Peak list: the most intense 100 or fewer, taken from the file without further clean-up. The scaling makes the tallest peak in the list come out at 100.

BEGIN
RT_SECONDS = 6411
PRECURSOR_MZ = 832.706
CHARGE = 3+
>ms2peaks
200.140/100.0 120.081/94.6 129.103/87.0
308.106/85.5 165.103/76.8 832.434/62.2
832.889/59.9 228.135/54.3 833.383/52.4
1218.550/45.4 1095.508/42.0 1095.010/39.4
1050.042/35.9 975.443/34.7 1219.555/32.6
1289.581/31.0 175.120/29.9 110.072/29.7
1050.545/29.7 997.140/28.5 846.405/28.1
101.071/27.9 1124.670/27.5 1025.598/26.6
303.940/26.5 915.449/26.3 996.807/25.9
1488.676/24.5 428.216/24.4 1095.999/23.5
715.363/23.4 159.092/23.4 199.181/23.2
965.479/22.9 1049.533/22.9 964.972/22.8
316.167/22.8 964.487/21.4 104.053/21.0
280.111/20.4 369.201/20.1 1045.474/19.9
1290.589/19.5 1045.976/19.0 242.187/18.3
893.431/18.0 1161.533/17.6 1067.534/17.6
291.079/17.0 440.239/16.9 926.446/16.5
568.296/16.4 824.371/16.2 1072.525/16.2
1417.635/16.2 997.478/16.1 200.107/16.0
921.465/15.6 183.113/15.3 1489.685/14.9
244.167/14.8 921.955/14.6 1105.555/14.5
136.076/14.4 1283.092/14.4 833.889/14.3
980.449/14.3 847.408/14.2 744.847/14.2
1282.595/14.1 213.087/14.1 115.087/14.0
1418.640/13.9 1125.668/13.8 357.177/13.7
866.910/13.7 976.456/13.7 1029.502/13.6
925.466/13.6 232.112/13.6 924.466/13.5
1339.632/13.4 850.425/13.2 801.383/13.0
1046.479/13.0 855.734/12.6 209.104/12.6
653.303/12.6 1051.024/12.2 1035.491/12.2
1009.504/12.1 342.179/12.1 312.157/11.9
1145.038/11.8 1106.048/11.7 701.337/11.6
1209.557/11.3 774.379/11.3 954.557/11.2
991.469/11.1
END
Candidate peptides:
#1 FC[+57.0215]VDNGAMIAQAGWEMFQAGHR, very strong
Modified residues: carbamidomethylation on C2 | Molecular formula: C108H158N32O31S3 | Calculated mass: 2495.0933 Da | Matched intensity: 38% | Cleavages seen: 16 of 21 | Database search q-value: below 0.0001 | Protein match: tRNA N6-adenosine threonylcarbamoyltransferase (Osgep, Q8BWU5) | Protein positions: 291-312 | Taxon: Mus musculus | Order not fixed by the main ion series: F1-C2, D4-A7, G20-H21
Labelled peaks: 120.081 = imm F; 308.106 = b2+; 1218.550 = y10+; 1095.508 = y20++ isotope; 1095.010 = y20++; 975.443 = y8+; 1219.555 = y10+ isotope; 1289.581 = y11+; 175.120 = y1+; 110.072 = imm H; 846.405 = y7+; 101.071 = imm Q; 1488.676 = y13+; 715.363 = y6+; 159.092 = imm W; 316.167 = int AMI; 104.053 = imm M; 280.111 = a2+; 369.201 = y3+; 1045.474 = y19++; 1290.589 = y11+ isotope; 1045.976 = y19++ isotope; 893.431 = y16-H2O++; 1161.533 = y9+; 440.239 = y4+; 568.296 = y5+; 1417.635 = y12+; 1489.685 = y13+ isotope; 847.408 = y7+ isotope; 744.847 = y13++; 1418.640 = y12+ isotope; 866.910 = y15++; 801.383 = y14++; 1046.479 = y19++ 2nd isotope
Likely interfering peptide: INEAIVAVQAIIADPK (2+), giving 228.135 = b2+; 244.167 = y2+; 357.177 = b3+; 428.216 = b4+; 954.557 = y9+; 1025.598 = y10+; 1124.670 = y11+

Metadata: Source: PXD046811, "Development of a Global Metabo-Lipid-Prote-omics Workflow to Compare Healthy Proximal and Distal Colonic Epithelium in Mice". Taxon: Mus musculus. Sample details: genotype: wild type; health: healthy. Proteolysis was carried out with trypsin. Fragmentation by HCD; spectra measured on Q Exactive HF-X.